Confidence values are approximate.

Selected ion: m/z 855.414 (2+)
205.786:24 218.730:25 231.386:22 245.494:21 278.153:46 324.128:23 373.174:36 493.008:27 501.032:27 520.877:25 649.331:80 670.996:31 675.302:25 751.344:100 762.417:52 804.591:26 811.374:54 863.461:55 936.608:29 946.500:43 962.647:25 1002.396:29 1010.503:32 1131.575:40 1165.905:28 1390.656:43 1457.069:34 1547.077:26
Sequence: AALGSDGQM(ox)TLGNTVMK
Match confidence: 90%
Runners-up: -
Elemental formula: C69H120N20O26S2
Calculated mass: 1708.8124 Da
Matched intensity: 47%
Protein: ATP-dependent protease subunit HslV (hslV, Q8KD62)
Observed mass: 1708.813 Da
Peak annotations:
| m/z | ion |
|---|---|
| 278.153 | y(2) |
| 373.174 | LGSD internal |
| 649.331 | y(6) |
| 762.417 | y(7) |
| 811.374 | y(16)-17^2 |
| 863.461 | y(8) |
| 946.500 | y(9)-64 |
| 1010.503 | y(9) |
| 1131.575 | y(11)-64 |
| 1390.656 | y(14)-64 |

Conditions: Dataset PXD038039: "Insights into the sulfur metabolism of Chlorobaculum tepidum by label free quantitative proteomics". Sample: Chlorobaculum tepidum TLS. Cleaved with trypsin. Fragment ions were generated by HCD.